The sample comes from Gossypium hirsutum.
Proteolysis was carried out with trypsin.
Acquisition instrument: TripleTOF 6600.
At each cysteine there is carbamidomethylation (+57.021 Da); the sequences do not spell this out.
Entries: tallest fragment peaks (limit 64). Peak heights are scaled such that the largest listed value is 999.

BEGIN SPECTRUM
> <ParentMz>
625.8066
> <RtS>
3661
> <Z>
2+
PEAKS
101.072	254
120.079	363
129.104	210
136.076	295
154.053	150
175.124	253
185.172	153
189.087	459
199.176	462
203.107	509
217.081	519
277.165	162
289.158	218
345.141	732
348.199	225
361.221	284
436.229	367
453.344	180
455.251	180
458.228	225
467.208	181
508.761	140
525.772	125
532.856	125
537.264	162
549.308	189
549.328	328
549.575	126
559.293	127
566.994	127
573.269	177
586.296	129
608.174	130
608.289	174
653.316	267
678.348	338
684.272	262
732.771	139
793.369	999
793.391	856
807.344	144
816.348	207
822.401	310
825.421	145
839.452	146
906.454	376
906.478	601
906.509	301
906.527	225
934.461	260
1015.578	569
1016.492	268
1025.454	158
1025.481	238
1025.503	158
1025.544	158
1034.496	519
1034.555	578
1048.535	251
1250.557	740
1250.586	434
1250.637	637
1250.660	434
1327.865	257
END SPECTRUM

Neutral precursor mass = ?
(m/z − 1.00728) × 2 = 1249.599 Da.

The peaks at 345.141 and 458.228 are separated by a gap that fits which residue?
The peaks are 113.087 apart, matching leucine or isoleucine (L/I) with residue mass 113.084.

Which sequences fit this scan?
SEQLDELFGGR (very high)

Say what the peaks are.
289.158 y3, 436.229 y4, 549.308 y5, 678.348 y6, 793.391 y7, 906.478 y8, 217.081 b2, 345.141 b3, 458.228 b4, 508.761 y9-H2O++, 684.272 b6-H2O, 189.087 a2, 101.072 imm. Q, 120.079 imm. F